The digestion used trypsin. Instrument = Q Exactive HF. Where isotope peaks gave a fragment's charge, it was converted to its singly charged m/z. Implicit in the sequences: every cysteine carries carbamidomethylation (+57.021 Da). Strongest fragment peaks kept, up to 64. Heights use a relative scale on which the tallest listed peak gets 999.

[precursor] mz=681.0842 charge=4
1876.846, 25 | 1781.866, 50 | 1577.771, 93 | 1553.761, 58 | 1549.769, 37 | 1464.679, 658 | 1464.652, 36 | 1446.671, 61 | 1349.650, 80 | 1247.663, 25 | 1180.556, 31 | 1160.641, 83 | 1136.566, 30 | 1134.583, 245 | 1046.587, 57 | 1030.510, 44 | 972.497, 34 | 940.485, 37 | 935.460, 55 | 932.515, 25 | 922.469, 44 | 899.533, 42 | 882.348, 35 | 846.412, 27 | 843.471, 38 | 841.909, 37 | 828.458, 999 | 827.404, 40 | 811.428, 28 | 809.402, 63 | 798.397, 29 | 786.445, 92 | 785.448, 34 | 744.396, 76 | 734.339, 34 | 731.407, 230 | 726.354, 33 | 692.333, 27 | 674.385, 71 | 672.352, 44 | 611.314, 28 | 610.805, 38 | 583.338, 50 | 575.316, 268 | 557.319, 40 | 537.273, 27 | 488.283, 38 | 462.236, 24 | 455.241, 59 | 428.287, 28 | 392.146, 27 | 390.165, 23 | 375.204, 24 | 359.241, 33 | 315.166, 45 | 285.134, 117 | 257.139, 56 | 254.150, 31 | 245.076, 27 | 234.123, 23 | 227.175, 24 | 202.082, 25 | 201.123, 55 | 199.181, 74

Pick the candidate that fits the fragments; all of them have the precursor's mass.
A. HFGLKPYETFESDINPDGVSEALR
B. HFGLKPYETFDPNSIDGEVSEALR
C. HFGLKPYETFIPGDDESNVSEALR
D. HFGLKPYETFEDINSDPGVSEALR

HFGLKPYETFEDINSDPGVSEALR, candidate D.

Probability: 0.99
Peaks accounted for:
m/z 202.082: internal NS
m/z 245.076: internal ED
m/z 254.150: internal PGV
m/z 257.139: a2+
m/z 285.134: b2+
m/z 315.166: internal INS
m/z 359.241: y3+
m/z 390.165: internal PYE
m/z 392.146: internal FED
m/z 455.241: b4+
m/z 488.283: y4+
m/z 537.273: b9++
m/z 575.316: y5+
m/z 583.338: b5+
m/z 610.805: b10++
m/z 674.385: y6+
m/z 731.407: y7+
m/z 811.428: y8-NH3+
m/z 828.458: y8+
m/z 846.412: b14++
m/z 972.497: b8+
m/z 1030.510: y10+
m/z 1349.650: b11+
m/z 1446.671: b12-H2O+
m/z 1464.679: b12+
m/z 1549.769: a13+
m/z 1577.771: b13+
m/z 1876.846: b16-NH3+